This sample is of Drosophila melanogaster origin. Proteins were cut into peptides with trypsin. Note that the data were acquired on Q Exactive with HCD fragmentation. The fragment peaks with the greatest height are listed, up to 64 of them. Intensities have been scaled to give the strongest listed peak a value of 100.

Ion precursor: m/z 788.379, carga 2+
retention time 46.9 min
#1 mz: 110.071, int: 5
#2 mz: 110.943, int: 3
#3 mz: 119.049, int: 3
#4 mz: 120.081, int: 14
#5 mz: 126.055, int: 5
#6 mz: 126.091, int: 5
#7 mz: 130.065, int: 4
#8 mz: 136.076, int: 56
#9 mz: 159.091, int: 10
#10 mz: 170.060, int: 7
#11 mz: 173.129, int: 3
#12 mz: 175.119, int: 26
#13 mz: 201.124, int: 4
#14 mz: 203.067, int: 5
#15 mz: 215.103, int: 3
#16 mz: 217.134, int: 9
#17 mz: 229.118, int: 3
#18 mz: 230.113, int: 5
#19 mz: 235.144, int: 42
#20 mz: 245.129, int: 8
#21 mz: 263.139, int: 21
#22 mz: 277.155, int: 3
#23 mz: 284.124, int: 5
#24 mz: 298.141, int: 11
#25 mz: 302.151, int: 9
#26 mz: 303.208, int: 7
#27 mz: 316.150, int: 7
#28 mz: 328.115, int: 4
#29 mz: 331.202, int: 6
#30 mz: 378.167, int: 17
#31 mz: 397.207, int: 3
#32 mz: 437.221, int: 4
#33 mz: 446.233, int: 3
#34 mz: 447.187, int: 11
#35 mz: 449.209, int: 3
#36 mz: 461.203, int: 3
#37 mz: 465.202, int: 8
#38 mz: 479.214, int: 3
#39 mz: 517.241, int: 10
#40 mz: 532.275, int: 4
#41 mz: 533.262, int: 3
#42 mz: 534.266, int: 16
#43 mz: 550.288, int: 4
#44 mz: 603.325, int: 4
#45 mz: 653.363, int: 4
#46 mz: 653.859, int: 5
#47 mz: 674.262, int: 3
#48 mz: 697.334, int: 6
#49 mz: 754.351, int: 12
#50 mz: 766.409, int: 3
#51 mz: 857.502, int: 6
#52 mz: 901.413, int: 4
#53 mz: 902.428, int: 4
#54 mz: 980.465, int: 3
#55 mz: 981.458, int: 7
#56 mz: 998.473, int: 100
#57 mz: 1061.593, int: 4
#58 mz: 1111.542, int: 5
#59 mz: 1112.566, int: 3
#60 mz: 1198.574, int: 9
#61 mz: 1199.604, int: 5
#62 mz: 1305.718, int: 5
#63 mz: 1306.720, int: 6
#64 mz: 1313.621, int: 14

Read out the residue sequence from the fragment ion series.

Precursor record: m/z 788.379 | charge 2+ | neutral mass 1574.743 Da.

y-ion ladder, read starting at the C-terminus, from H2O plus a proton (19.018):
y1 175.119: +156.101 = R
y3 437.221: +262.102 = possibly D + F (order not shown)
y4 534.266: +97.045 = P
y5 697.334: +163.068 = Y
y6 754.351: +57.017 = G
y7 901.413: +147.062 = F
y8 998.473: +97.060 = P
y9 1111.542: +113.069 = L/I
y10 1198.574: +87.032 = S
The gap from the last y ion to the whole peptide (MH+) is 377.18, which corresponds to a gap that this step does not resolve

b-ion series, N-terminus onward, starting at 1.007 (a proton):
b2 263.139: +262.132 = possibly V + Y (order not shown)
b3 378.167: +115.028 = D
b4 465.202: +87.035 = S

That gives [262.132 Da]DSLPFGYP[262.102 Da]R; these steps do not settle the rest. L is written for L/I.

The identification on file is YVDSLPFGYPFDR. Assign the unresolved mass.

- YV: calculated 262.132, observed 262.132
- FD: calculated 262.095, observed 262.102
Peptide mass: 1574.741 Da (calculated).

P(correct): 99%
Assignments: 998.473 y8, 136.076 imm. Y, 235.144 a2, 175.119 y1, 263.139 b2, 378.167 b3, 534.266 y4, 1313.621 y11, 120.081 imm. F, 754.351 y6, 298.141 internal-DSL-H2O, 447.187 b4-H2O, 517.241 y4-NH3, 1198.574 y10, 302.151 internal-PFG, 245.129 b2-H2O, 465.202 b4, 316.150 internal-DSL, 981.458 y8-NH3, 697.334 y5, 1111.542 y9, 203.067 internal-DS, 201.124 internal-SL, 437.221 y3, 901.413 y7, 980.465 y8-H2O, 173.129 internal-SL-CO, 215.103 internal-VD